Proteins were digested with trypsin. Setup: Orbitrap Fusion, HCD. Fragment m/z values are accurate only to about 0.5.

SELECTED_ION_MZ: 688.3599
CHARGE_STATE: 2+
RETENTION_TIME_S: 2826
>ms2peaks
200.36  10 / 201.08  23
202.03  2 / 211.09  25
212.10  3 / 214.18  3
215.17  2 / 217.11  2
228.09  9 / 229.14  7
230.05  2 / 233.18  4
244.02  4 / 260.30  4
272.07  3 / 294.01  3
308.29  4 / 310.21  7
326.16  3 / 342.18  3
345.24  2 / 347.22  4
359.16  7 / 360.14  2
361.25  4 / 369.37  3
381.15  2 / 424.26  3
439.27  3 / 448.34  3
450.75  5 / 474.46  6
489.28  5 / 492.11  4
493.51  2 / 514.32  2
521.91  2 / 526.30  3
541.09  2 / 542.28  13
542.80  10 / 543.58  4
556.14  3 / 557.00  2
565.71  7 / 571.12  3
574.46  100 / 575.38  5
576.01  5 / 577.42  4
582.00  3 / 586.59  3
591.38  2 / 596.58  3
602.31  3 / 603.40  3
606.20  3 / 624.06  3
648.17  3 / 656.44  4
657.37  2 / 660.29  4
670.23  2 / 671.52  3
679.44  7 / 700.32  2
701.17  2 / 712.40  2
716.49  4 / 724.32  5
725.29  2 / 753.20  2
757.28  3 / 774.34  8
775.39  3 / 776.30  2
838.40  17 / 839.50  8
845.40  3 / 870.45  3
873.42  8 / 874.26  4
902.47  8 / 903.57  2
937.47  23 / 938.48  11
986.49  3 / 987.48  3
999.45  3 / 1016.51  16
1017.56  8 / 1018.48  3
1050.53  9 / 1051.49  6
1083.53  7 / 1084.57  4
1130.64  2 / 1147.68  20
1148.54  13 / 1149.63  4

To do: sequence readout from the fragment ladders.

Taking the precursor at m/z 688.3599 with its charge of 2+, we get a neutral mass of 1374.705 Da.

y ions read from the C-terminal end; the starting point is water plus a proton (19.018):
y2 260.30: +241.28 = a gap that may be K/Q + L/I (this step gives no order)
y3 347.22: +86.92 = S
y4 448.34: +101.12 = T
y5 577.42: +129.08 = E
y6 724.32: +146.90 = a gap consistent with F, or M(+15.99)
y7 838.40: +114.08 = N
y8 937.47: +99.07 = V
y9 1050.53: +113.06 = L/I
y10 1147.68: +97.15 = P
The gap from the last y ion to the whole peptide (MH+) is 228.03, which corresponds to a gap that may be D + L/I, or E + V, or M + P, or N + N (this step gives no order)

We read the b series from the N-terminus, starting from a proton (1.007):
b 326.16: +325.15 = a gap, left open
b 439.27: +113.11 = L/I

Sequence with mass gaps: {228.03}PLVN{146.90}ETS{241.28}. Mass does not tell L from I, so L stands for either.

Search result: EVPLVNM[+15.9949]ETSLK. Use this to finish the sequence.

- EV: calculated 228.111, observed 228.03
- M[+15.9949]: calculated 147.035, observed 146.90
- LK: calculated 241.179, observed 241.28
Peptide mass: 1374.706 Da (calculated).

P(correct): 99%
What each peak is: 260.30 = y2 | 347.22 = y3 | 448.34 = y4 | 577.42 = y5 | 724.32 = y6 | 838.40 = y7 | 937.47 = y8 | 1050.53 = y9 | 1147.68 = y10 | 574.46 = y10++ | 326.16 = b3 | 439.27 = b4 | 211.09 = b2-H2O | 201.08 = a2 | 725.29 = y6 M+1 | 839.50 = y7 M+1 | 938.48 = y8 M+1 | 1051.49 = y9 M+1 | 1148.54 = y10 M+1